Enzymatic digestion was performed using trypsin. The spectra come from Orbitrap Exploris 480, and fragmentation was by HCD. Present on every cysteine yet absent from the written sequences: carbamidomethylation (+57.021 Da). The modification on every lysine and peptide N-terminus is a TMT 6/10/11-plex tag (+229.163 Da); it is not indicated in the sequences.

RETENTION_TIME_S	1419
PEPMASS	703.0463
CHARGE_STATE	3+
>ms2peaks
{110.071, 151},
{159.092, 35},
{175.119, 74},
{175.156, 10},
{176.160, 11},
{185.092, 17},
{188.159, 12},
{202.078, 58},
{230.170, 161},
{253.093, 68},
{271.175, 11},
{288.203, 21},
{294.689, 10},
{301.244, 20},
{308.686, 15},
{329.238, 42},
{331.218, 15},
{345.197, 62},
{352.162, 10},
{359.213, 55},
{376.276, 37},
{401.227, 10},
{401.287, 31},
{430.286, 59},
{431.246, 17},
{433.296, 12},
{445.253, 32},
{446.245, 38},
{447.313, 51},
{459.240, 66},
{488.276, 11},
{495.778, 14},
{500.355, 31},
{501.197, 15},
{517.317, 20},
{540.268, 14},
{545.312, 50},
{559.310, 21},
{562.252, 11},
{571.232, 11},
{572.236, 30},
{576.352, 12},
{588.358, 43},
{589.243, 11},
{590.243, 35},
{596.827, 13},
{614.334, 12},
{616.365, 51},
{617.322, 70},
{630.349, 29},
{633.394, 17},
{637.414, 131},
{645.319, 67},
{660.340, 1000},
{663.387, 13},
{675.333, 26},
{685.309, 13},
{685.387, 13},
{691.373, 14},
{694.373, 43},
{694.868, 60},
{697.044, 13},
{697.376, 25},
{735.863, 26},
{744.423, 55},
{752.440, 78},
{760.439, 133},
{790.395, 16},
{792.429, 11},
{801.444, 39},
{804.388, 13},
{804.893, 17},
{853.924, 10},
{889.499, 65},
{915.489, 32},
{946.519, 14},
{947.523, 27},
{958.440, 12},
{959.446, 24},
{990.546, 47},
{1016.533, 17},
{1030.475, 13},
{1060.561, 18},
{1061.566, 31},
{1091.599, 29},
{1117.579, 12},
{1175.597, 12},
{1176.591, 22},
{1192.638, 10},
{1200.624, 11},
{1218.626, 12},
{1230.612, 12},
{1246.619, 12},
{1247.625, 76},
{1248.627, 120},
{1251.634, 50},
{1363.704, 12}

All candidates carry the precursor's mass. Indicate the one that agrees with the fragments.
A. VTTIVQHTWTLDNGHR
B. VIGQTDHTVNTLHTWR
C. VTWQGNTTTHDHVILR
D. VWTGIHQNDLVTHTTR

Option: C; peptide: VTWQGNTTTHDHVILR. For the b and y ions, the match counts are 3 for A, 3 for B, 26 for C and 4 for D.

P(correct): 0.99
Annotated peaks: Imm-H at 110.071, Imm-W at 159.092, y1+ at 175.119, tag ion at 230.170, y2-NH3+ at 271.175, y2+ at 288.203, a1+ at 301.244, b1+ at 329.238, internal-DHV at 352.162, y3+ at 401.287, b2+ at 430.286, y7++ at 445.253, y8++ at 495.778, y4+ at 500.355, y10++ at 596.827, b3+ at 616.365, y5+ at 637.414, p-H2O+++ at 697.044, p-NH3+++ at 697.376, b11++ at 735.863, b4+ at 744.423, y6+ at 752.440, b5+ at 801.444, b12++ at 804.388, b12++ M+1 at 804.893, b13++ at 853.924, y7+ at 889.499, b6+ at 915.489, y8+ at 990.546, b7+ at 1016.533, y9+ at 1091.599, b8+ at 1117.579, y10+ at 1192.638, b9-H2O+ at 1200.624, b9+ at 1218.626, y12+ at 1363.704